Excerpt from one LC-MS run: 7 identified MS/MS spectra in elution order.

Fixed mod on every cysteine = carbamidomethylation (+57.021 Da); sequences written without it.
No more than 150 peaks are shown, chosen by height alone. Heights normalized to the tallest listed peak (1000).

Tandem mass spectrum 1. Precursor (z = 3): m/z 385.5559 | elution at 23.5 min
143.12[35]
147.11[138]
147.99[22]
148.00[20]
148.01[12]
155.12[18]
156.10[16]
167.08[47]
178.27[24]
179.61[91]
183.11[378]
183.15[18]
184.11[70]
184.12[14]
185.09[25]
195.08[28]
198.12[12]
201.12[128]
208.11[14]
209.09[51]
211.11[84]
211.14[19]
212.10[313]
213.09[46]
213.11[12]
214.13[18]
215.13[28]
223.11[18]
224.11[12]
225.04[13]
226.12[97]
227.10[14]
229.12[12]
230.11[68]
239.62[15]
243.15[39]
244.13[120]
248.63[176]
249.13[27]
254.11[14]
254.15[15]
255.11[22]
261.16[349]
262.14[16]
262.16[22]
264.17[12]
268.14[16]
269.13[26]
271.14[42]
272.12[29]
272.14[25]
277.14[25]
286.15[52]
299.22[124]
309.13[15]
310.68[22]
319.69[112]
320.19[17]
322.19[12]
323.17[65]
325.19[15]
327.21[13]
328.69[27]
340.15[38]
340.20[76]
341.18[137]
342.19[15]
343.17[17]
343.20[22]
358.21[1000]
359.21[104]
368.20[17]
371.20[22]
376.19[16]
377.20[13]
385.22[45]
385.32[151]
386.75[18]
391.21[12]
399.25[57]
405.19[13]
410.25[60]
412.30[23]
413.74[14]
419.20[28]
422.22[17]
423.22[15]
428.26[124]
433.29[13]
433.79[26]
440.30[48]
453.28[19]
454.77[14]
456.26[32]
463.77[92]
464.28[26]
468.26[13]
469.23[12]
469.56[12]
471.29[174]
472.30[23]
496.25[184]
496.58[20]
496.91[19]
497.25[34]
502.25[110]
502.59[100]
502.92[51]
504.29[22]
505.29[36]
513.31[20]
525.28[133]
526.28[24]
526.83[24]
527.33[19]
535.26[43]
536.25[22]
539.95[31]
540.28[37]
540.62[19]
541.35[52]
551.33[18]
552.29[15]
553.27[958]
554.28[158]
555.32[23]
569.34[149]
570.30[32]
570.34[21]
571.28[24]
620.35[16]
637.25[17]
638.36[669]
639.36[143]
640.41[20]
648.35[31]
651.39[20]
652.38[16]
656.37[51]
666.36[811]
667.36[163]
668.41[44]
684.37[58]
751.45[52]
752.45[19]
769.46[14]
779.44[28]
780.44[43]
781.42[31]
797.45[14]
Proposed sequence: EVERGIIPNK - 99%
Annotated peaks: y1 (147.11), y3^2 (179.61), int IP-CO (183.15), int PN-CO (184.11), a2 (201.12), b2-H2O (211.11), int IP (211.14), int PN (212.10), int PN 13C (213.11), int RG (214.13), b2 (229.12), y2-H2O (243.15), y2-NH3 (244.13), b4-H2O^2 (248.63), b4-H2O^2 13C (249.13), y2 (261.16), y2 13C (262.16), int ER-H2O (268.14), b5-H2O^2 (277.14), int ER (286.15), int IPN (325.19), int RGI (327.21), b3-H2O (340.15), y3-H2O (340.20), y3-NH3 (341.18), y3-NH3 13C (342.19), int ERG (343.17), y3 (358.21), y3 13C (359.21), int VER (385.22), y7^2 (399.25), int RGII (440.30), y4-H2O (453.28), y8-H2O^2 (454.77), int ERGI (456.26), y8^2 (463.77), y8^2 13C (464.28), y4 (471.29), y4 13C (472.30), b4-H2O (496.25), b4-H2O 13C (497.25), y9^2 (513.31), b5-H2O (553.27), b5-H2O 13C (554.28), b5 (571.28), a6 (656.37), b6-H2O (666.36), b6-H2O 13C (667.36), b6 (684.37), a7 (769.46), b7-H2O (779.44), b7 (797.45)

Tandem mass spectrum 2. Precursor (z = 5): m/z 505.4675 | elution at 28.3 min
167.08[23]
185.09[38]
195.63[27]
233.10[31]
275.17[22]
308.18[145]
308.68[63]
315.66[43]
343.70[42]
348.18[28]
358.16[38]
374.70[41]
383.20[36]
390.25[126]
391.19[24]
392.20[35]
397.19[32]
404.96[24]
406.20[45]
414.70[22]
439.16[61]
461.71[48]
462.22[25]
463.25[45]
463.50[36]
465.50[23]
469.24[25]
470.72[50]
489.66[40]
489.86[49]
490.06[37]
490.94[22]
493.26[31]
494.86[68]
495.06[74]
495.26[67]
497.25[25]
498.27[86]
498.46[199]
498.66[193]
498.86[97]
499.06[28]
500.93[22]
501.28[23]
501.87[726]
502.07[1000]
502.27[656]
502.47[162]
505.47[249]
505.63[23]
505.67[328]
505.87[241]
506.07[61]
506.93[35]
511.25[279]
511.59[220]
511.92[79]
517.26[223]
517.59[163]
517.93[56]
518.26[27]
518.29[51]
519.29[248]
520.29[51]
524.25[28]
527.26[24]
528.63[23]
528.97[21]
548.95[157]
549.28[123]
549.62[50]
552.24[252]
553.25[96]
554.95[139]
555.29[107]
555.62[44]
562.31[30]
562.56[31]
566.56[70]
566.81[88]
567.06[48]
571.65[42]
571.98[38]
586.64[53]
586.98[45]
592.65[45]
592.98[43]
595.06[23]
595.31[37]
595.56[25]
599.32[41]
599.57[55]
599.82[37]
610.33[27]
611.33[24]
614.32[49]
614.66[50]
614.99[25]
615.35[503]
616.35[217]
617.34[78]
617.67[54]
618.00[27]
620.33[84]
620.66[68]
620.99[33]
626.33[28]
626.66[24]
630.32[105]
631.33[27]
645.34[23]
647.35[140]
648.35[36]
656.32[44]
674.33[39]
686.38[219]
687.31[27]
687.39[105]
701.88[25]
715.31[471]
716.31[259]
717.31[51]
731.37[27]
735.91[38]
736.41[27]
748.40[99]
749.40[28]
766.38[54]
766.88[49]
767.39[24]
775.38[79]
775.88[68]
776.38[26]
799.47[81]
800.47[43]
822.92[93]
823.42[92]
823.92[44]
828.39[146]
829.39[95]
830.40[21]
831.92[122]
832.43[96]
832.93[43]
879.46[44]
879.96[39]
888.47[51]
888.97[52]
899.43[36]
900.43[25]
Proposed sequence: EMGRSIHEIPRQDILTQESRK - 99%
Annotated peaks: y3^2 (195.63), a2 (233.10), y5-NH3^2 (315.66), y6^2 (374.70), y3 (390.25), b7-H2O^2 (397.19), b7^2 (406.20), b8-H2O^2 (461.71), b8-H2O^2 13C (462.22), b8^2 (470.72), y12^3 (490.94), int PRQD (497.25), y4-H2O (501.28), precursor-H2O^5 (501.87), precursor-NH3^5 (502.07), y4-NH3 (502.27), precursor^5 (505.47), precursor^5 13C (505.67), precursor^5 13C2 (505.87), precursor^5 13C3 (506.07), b13^3 (517.26), b13^3 13C (517.59), b13^3 13C2 (517.93), b13^3 13C3 (518.26), y4 (519.29), y4 13C (520.29), b9^2 (527.26), y13^3 (528.63), y13^3 13C (528.97), b14^3 (554.95), b14^3 13C (555.29), b14^3 13C2 (555.62), y14^3 (571.65), y14^3 13C (571.98), b15^3 (592.65), b15^3 13C (592.98), int PRQDI (610.33), y15^3 (617.34), y15^3 13C (617.67), y15^3 13C2 (618.00), b16^3 (626.33), b16^3 13C (626.66), y5-NH3 (630.32), y5-NH3 13C (631.33), y5 (647.35), y5 13C (648.35), b6-H2O (656.32), b6 (674.33), y6-NH3 (731.37), y12^2 (735.91), y12^2 13C (736.41), y6 (748.40), y6 13C (749.40), b13-H2O^2 (766.38), b13-H2O^2 13C (766.88), b13^2 (775.38), b13^2 13C (775.88), b13^2 13C2 (776.38), b14-H2O^2 (822.92), b14-H2O^2 13C (823.42), b14-H2O^2 13C2 (823.92), b14^2 (831.92), b14^2 13C (832.43), b14^2 13C2 (832.93), b15-H2O^2 (879.46), b15-H2O^2 13C (879.96), b15^2 (888.47), b15^2 13C (888.97)
Probable co-eluting peptide: HGDEIYIAPSGVQK (3+, m/z 505.26): y2 (275.17), b4 (439.16), y5 (518.29), b5 (552.24), y6 (615.35), y7 (686.38), b6 (715.31), y8 (799.47), b7 (828.39), b8 (899.43)

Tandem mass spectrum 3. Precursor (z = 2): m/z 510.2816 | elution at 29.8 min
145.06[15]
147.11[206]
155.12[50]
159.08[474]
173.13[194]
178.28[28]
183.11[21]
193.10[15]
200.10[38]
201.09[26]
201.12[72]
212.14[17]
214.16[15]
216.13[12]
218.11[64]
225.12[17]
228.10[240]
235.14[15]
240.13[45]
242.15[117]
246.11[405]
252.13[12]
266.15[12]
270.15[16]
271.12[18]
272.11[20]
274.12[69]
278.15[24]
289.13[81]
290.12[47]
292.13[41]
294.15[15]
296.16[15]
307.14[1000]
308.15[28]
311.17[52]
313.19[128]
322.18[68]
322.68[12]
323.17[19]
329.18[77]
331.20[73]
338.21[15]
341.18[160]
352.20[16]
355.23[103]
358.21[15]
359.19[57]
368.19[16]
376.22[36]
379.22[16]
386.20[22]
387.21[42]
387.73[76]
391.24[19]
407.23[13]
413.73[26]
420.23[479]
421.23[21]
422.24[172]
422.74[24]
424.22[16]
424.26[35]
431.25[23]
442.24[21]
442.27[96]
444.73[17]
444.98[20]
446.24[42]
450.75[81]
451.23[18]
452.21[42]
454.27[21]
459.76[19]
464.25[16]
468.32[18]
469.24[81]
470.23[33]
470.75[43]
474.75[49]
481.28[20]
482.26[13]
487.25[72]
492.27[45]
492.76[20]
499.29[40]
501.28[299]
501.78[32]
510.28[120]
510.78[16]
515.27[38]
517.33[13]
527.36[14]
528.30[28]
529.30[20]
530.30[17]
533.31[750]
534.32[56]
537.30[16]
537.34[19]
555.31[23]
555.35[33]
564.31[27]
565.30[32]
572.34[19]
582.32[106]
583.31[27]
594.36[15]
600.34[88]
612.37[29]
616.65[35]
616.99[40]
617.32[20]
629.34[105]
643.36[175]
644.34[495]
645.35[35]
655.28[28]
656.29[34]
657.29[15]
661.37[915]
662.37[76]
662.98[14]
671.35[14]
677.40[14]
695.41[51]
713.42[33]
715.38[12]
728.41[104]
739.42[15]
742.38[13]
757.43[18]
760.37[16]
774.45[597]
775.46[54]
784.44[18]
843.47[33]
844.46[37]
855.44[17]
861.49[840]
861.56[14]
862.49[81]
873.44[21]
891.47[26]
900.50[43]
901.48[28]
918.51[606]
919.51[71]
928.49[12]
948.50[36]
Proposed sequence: TGSLQLICK - 99%
Annotated peaks: int GS (145.06), y1 (147.11), b2 (159.08), int SL-CO (173.13), int SL-H2O (183.11), int SL (201.12), int LQ-CO (214.16), a3 (218.11), b3-H2O (228.10), int LQ (242.15), b3 (246.11), int IC (274.12), y2-H2O (289.13), y2-NH3 (290.12), y2 (307.14), y2 13C (308.15), int SLQ-H2O (311.17), y5-NH3^2 (322.68), int SLQ (329.18), a4 (331.20), b4-H2O (341.18), int LQL (355.23), b4 (359.19), y6-NH3^2 (379.22), int GSLQ (386.20), int LIC (387.21), y6^2 (387.73), y3 (420.23), y3 13C (421.23), y7-H2O^2 (422.24), y7-H2O^2 13C (422.74), y7^2 (431.25), int SLQL (442.27), y8-H2O^2 (450.75), y8^2 (459.76), int LQLI (468.32), b5-H2O (469.24), b5-NH3 (470.23), b5 (487.25), precursor-H2O^2 (501.28), precursor-H2O^2 13C (501.78), int QLIC (515.27), y4 (533.31), y4 13C (534.32), a6 (572.34), b6-H2O (582.32), b6-NH3 (583.31), b6 (600.34), y5-NH3 (644.34), y5-NH3 13C (645.35), y5 (661.37), y5 13C (662.37), b7-H2O (695.41), b7 (713.42), y6-NH3 (757.43), y6 (774.45), y6 13C (775.46), y7-H2O (843.47), y7-NH3 (844.46), b8-H2O (855.44), y7 (861.49), y7 13C (862.49), y8-H2O (900.50), y8-NH3 (901.48), y8 (918.51), y8 13C (919.51)

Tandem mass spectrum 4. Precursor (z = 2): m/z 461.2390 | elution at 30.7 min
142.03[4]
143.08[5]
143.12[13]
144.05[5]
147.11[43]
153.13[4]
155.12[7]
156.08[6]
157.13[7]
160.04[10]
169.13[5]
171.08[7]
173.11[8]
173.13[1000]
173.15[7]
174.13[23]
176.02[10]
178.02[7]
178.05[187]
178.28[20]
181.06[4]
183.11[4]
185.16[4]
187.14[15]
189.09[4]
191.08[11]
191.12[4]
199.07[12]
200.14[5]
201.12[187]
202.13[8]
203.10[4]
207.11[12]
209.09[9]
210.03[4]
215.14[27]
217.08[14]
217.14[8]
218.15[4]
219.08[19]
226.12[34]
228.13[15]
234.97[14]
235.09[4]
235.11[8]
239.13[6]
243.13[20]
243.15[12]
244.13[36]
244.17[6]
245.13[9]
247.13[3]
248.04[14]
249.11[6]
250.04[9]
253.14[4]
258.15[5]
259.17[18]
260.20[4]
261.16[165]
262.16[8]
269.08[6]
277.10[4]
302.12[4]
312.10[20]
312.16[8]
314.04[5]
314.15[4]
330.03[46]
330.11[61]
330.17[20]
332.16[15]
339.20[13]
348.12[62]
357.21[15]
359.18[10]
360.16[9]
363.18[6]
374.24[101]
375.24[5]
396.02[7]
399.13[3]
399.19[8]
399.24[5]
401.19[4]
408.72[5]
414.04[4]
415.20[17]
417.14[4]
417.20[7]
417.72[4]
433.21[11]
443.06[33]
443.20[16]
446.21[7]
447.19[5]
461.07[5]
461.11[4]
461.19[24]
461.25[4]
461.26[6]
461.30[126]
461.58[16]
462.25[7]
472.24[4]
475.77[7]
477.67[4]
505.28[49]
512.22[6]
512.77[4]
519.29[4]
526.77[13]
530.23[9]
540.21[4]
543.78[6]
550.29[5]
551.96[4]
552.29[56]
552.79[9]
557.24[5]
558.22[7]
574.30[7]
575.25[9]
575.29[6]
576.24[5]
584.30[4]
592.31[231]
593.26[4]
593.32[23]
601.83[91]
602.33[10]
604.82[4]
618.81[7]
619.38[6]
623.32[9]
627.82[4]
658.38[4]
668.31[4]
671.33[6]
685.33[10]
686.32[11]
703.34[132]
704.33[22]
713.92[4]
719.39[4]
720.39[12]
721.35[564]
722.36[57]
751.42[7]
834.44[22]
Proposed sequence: SLESMLNK - 99%
Annotated peaks: y1 (147.11), a2 (173.13), a2 13C (174.13), b2-H2O (183.11), int ES-CO (189.09), int SM-CO (191.08), int ES-H2O (199.07), int LN-CO (200.14), b2 (201.12), b2 13C (202.13), int LE-CO (215.14), int ES (217.08), int ML-CO (217.14), int SM (219.08), int LN (228.13), int LE (243.13), y2-H2O (243.15), y2-NH3 (244.13), int ML (245.13), y4^2 (253.14), y2 (261.16), y2 13C (262.16), b3-H2O (312.16), int SML-H2O (314.15), int ESM-H2O (330.11), b3 (330.17), int SML (332.16), int ESM (348.12), y3-NH3 (357.21), int MLN (359.18), y3 (374.24), y3 13C (375.24), b4-H2O (399.19), y7-H2O^2 (408.72), b4 (417.20), y7^2 (417.72), int SMLN (446.21), y4 (505.28), b5-H2O (530.23), y5-H2O (574.30), y5-NH3 (575.29), y5 (592.31), y5 13C (593.32), y6-H2O (703.34), y6-NH3 (704.33), y6 (721.35), y6 13C (722.36), y7 (834.44)

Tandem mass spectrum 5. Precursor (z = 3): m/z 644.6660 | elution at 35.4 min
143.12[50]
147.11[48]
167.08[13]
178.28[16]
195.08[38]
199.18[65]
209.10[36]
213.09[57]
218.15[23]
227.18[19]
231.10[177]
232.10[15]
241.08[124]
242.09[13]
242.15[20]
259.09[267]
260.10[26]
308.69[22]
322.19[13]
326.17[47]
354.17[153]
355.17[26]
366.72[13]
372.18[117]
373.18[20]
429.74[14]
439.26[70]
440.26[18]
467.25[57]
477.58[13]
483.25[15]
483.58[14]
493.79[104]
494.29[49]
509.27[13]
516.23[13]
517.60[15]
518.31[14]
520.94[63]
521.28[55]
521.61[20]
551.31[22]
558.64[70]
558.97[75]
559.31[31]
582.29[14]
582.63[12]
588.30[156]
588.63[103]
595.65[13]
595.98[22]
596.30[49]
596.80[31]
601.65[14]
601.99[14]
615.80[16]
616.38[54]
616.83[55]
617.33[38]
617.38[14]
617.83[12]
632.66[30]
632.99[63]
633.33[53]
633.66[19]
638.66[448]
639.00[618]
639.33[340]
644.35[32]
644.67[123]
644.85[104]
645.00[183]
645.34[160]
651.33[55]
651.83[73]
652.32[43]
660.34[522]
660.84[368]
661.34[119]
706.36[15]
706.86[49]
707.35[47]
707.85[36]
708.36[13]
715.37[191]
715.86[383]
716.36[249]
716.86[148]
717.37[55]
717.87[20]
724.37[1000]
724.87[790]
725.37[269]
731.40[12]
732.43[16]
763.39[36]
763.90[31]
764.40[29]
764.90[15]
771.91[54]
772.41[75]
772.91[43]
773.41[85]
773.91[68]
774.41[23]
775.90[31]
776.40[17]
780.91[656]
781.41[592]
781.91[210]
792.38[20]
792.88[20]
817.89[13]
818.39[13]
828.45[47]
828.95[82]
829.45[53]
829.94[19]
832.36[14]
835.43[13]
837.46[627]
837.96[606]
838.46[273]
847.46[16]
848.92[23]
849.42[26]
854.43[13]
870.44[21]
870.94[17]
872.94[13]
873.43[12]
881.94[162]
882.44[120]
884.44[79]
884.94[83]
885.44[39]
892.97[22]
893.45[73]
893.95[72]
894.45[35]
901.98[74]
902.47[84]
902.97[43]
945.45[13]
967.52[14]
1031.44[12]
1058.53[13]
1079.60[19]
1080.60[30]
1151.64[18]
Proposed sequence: EELIQSMDRVDREIAK - 99%
Annotated peaks: y1 (147.11), int LI-CO (199.18), y2 (218.15), int LI (227.18), a2 (231.10), a2 13C (232.10), b2-H2O (241.08), b2-H2O 13C (242.09), int IQ (242.15), b2 (259.09), b2 13C (260.10), y5^2 (308.69), b3-H2O (354.17), b3-H2O 13C (355.17), b3 (372.18), b3 13C (373.18), b4-H2O (467.25), y8^2 (493.79), y8^2 13C (494.29), y13^3 (520.94), y13^3 13C (521.28), y13^3 13C2 (521.61), y9^2 (551.31), y14^3 (558.64), y14^3 13C (558.97), y14^3 13C2 (559.31), b5-NH3 (596.30), y15^3 (601.65), y15^3 13C (601.99), y5 (616.38), y10^2 (616.83), y10^2 13C (617.33), y5 13C (617.38), y10^2 13C2 (617.83), precursor-H2O^3 (638.66), precursor-NH3^3 (639.00), precursor-NH3^3 13C (639.33), precursor^3 (644.67), precursor^3 13C (645.00), precursor^3 13C2 (645.34), y11-H2O^2 (651.33), y11-NH3^2 (651.83), y11-NH3^2 13C (652.32), y11^2 (660.34), y11^2 13C (660.84), y11^2 13C2 (661.34), y12-H2O^2 (715.37), y12-NH3^2 (715.86), y12-NH3^2 13C (716.36), y12-NH3^2 13C2 (716.86), y12-NH3^2 13C3 (717.37), y12^2 (724.37), y12^2 13C (724.87), y12^2 13C2 (725.37), y6 (731.40), y13-H2O^2 (771.91), y13-NH3^2 (772.41), y13-NH3^2 13C (772.91), y13^2 (780.91), y13^2 13C (781.41), y13^2 13C2 (781.91), b13-H2O^2 (792.38), b13-H2O^2 13C (792.88), y14-H2O^2 (828.45), y14-NH3^2 (828.95), y14-NH3^2 13C (829.45), y14-NH3^2 13C2 (829.94), y14^2 (837.46), y14^2 13C (837.96), y14^2 13C2 (838.46), b14-H2O^2 (848.92), b14-H2O^2 13C (849.42), b15-H2O^2 (884.44), b15-H2O^2 13C (884.94), b15-H2O^2 13C2 (885.44), y15-H2O^2 (892.97), b15^2 (893.45), b15^2 13C (893.95), b15^2 13C2 (894.45), y15^2 (901.98), y15^2 13C (902.47), y15^2 13C2 (902.97)

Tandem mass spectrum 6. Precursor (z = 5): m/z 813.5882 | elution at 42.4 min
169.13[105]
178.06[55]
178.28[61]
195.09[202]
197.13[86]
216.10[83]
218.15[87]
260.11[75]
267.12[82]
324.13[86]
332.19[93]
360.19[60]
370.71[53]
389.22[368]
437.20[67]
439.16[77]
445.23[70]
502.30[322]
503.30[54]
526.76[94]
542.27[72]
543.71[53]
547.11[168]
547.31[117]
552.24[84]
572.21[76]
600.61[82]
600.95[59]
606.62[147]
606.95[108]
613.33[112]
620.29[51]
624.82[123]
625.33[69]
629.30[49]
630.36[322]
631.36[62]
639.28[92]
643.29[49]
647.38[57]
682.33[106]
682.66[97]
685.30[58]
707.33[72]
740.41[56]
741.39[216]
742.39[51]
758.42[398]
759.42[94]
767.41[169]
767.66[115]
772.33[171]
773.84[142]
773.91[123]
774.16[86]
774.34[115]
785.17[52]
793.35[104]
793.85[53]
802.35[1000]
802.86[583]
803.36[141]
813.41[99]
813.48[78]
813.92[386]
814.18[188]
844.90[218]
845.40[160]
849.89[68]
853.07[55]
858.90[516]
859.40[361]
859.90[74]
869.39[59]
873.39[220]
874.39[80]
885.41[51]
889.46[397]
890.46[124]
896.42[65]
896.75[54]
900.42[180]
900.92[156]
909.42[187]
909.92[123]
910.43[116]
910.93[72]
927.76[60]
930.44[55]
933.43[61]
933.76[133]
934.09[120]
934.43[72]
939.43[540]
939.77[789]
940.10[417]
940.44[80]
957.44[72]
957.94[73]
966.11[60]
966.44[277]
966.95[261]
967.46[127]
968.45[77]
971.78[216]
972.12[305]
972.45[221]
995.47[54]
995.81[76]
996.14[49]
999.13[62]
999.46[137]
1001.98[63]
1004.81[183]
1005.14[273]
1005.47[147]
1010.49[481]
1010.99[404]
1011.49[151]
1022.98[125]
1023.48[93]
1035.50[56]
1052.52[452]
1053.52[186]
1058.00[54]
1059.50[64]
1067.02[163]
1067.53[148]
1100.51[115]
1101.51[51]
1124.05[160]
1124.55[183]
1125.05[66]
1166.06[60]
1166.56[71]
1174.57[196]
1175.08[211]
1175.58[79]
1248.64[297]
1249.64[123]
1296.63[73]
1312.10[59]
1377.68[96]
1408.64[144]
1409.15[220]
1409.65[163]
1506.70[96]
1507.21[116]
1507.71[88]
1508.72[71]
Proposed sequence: GHEDLSPHPLSSSSDGITNLSLSSHMEPVYMQQIGNAK - 99%
Annotated peaks: int PV-CO (169.13), b2 (195.09), int PV (197.13), int TN (216.10), y2 (218.15), int MQ (260.11), b3 (324.13), y3 (332.19), int PVY (360.19), y4 (389.22), b8^2 (437.20), b4 (439.16), y8^2 (445.23), y5 (502.30), y5 13C (503.30), y9^2 (526.76), b10^2 (542.27), b5 (552.24), b18^3 (606.62), b18^3 13C (606.95), y6-NH3 (613.33), b12-H2O^2 (620.29), y11^2 (624.82), y11^2 13C (625.33), b12^2 (629.30), y6 (630.36), y6 13C (631.36), b6 (639.28), b20^3 (682.33), b20^3 13C (682.66), b14-H2O^2 (707.33), y7-NH3 (741.39), y7-NH3 13C (742.39), y7 (758.42), y7 13C (759.42), b15^2 (773.84), b15^2 13C (774.34), b16-H2O^2 (793.35), b16-H2O^2 13C (793.85), b16^2 (802.35), b16^2 13C (802.86), b16^2 13C2 (803.36), b17-H2O^2 (849.89), b17^2 (858.90), b17^2 13C (859.40), b17^2 13C2 (859.90), b8 (873.39), b8 13C (874.39), y8 (889.46), y8 13C (890.46), b26^3 (896.42), b26^3 13C (896.75), b18-H2O^2 (900.42), b18-H2O^2 13C (900.92), b18^2 (909.42), b18^2 13C (909.92), b18^2 13C2 (910.43), b18^2 13C3 (910.93), b27^3 (939.43), b27^3 13C (939.77), b27^3 13C2 (940.10), b27^3 13C3 (940.44), b19-H2O^2 (957.44), b19-H2O^2 13C (957.94), b19^2 (966.44), b28^3 (971.78), b28^3 13C (972.12), b28^3 13C2 (972.45), y18-NH3^2 (1001.98), b29^3 (1004.81), b29^3 13C (1005.14), b29^3 13C2 (1005.47), y18^2 (1010.49), y18^2 13C (1010.99), y18^2 13C2 (1011.49), b20^2 (1022.98), b20^2 13C (1023.48), y9-NH3 (1035.50), y9 (1052.52), y9 13C (1053.52), y19^2 (1067.02), y19^2 13C (1067.53), y20^2 (1124.05), y20^2 13C (1124.55), y20^2 13C2 (1125.05), y21-NH3^2 (1166.06), y21-NH3^2 13C (1166.56), y21^2 (1174.57), y21^2 13C (1175.08), y21^2 13C2 (1175.58), y11 (1248.64), y11 13C (1249.64), y12 (1377.68), b27^2 (1408.64), b27^2 13C (1409.15), b27^2 13C2 (1409.65), b29^2 (1506.70), b29^2 13C (1507.21), b29^2 13C2 (1507.71)

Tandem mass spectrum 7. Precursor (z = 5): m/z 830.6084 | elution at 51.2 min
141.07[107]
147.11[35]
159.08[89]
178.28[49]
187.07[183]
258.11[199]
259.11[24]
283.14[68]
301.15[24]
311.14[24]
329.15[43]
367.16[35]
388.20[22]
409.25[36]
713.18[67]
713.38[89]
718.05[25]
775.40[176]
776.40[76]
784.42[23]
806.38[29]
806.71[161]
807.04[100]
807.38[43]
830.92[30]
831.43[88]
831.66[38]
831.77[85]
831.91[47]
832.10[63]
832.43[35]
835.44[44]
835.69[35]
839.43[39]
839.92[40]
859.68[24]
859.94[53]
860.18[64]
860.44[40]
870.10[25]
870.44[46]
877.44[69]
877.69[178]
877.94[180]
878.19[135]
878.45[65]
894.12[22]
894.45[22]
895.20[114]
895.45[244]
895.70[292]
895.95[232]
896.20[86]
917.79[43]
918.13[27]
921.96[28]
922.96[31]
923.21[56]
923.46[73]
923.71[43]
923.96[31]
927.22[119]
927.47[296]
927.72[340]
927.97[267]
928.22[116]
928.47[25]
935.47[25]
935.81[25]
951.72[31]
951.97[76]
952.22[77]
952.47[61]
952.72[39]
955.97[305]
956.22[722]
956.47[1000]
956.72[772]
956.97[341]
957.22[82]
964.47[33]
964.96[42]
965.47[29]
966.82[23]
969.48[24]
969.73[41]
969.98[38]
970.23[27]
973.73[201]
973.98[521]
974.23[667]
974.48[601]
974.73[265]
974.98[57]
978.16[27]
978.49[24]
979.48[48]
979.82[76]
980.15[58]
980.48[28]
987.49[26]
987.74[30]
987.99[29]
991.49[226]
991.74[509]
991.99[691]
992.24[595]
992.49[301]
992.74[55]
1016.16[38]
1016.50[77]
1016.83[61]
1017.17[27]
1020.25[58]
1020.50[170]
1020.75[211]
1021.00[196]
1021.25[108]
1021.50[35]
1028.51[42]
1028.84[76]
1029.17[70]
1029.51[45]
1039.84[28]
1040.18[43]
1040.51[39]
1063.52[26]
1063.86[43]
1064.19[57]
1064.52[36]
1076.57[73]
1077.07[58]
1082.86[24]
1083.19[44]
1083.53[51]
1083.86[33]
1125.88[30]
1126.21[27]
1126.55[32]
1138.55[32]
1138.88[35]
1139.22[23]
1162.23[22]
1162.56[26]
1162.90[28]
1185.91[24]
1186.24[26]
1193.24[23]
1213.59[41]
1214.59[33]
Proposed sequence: ADAADQAALAARQECDIARAVARELSPDFYQPGPDYVK - 90%
Annotated peaks: y1 (147.11), a2 (159.08), b2 (187.07), b3 (258.11), b3 13C (259.11), a4 (301.15), b4-H2O (311.14), b4 (329.15), y7^2 (388.20), y3 (409.25), y7 (775.40), y7 13C (776.40), y16^2 (955.97), b28^3 (979.48), b28^3 13C (979.82), b28^3 13C2 (980.15), b28^3 13C3 (980.48), y17^2 (991.49), b29^3 (1028.51), b29^3 13C (1028.84), b29^3 13C2 (1029.17), b29^3 13C3 (1029.51), b30^3 (1082.86), b30^3 13C (1083.19), b30^3 13C2 (1083.53), b30^3 13C3 (1083.86), y10 (1213.59), y10 13C (1214.59)

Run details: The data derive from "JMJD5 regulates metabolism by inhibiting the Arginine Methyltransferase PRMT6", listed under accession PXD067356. The study covers Homo sapiens and Mus musculus. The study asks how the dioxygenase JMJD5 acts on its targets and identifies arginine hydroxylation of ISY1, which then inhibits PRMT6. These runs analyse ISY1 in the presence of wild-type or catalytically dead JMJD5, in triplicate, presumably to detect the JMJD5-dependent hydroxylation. The sample: genotype: JMJD5 catalytically dead mutant. Cleavage enzyme: trypsin. Fragmentation was carried out by HCD, with Orbitrap Fusion Lumos as the instrument.